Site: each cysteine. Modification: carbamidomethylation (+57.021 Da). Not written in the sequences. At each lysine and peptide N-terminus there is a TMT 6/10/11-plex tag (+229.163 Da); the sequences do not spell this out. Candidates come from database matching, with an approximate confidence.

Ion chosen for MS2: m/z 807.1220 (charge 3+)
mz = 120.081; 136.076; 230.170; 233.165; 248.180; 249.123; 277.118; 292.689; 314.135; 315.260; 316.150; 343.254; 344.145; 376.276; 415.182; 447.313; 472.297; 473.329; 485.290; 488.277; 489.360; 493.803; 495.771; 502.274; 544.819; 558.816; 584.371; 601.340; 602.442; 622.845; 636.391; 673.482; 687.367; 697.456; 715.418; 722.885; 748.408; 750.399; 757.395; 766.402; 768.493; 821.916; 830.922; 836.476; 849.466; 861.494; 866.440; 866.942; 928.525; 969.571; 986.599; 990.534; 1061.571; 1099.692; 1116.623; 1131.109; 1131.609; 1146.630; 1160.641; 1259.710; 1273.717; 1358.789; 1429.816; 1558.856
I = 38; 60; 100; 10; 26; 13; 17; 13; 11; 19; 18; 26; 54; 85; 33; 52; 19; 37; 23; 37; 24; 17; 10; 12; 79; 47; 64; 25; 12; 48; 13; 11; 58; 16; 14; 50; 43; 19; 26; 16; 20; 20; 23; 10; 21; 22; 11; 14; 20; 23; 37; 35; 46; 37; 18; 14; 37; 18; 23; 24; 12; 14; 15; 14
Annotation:
120.081 → immonium F
136.076 → immonium Y
230.170 → cleaved tag
315.260 → a1
343.254 → b1
376.276 → y1
472.297 → b2
473.329 → y2
485.290 → y6-NH3++
493.803 → y6++
601.340 → b3
636.391 → y3
715.418 → y10++
748.408 → b4
836.476 → y12++
861.494 → b5
969.571 → y6-NH3
986.599 → y6
990.534 → b6
1061.571 → b7
1146.630 → y7
1160.641 → b8
1259.710 → y8
1273.717 → b9
1358.789 → y9
1429.816 → y10
1558.856 → y11
Match: IEEFLEAVLCPPRYPK 0.99
Chemical formula: C107[13C]8H181N23[15N]2O29S; Calculated monoisotopic mass: 2418.3387 Da; Precursor error: +2.3 ppm; Intensity explained: 45%; Cleavages seen: 13 of 15; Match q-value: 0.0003; From protein: Chloride intracellular channel protein 1 (CLIC1, O00299); Residues: 80-95; Species: Homo sapiens; Observed mass: 2418.344 Da; Order not fixed by the main ion series: P11-R13

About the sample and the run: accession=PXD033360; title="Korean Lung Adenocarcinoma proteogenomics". Sampled organism(s): Homo sapiens. Experimental condition: material: lung tissue; clinical group: never-smoker lung adenocarcinoma without EGFR or ALK alteration; extract: tryptic peptides, high-pH reversed-phase fraction, global proteome; fraction: 11. The proteins had been digested by trypsin. The peptide ions were fragmented by HCD; the mass spectrometer was Q Exactive.